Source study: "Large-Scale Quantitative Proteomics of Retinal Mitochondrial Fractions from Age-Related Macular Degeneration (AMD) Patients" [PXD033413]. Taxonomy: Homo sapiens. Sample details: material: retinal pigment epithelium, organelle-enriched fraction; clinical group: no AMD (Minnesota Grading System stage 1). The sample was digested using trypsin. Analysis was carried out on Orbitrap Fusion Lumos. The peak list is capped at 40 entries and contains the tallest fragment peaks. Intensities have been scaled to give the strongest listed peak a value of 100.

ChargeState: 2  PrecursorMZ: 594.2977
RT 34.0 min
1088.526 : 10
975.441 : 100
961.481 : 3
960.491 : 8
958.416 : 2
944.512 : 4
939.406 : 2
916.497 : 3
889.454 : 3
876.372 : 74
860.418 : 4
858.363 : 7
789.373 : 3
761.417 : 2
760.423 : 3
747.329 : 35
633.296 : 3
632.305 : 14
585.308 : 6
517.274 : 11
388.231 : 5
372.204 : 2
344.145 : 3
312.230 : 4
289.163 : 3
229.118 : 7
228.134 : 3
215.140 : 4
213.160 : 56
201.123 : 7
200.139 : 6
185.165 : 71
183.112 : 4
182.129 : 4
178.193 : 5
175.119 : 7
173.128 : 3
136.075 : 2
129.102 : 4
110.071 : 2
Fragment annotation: 175.119: y1 | 185.165: a2 | 201.123: int VE-CO | 213.160: b2 | 229.118: int VE | 289.163: y2 | 312.230: b3 | 344.145: int VED | 388.231: y3 | 517.274: y4 | 632.305: y5 | 747.329: y6 | 858.363: y7-H2O | 876.372: y7 | 958.416: y8-NH3 | 975.441: y8 | 1088.526: y9
Sequence: VLVEDDEVNR, very high
Modified residues: none
Chemical formula: C49H82N14O20
Bond coverage: 9 of 9
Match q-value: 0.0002
Peptide ends: one end was not made by the enzyme
Residues whose order the peaks leave open: none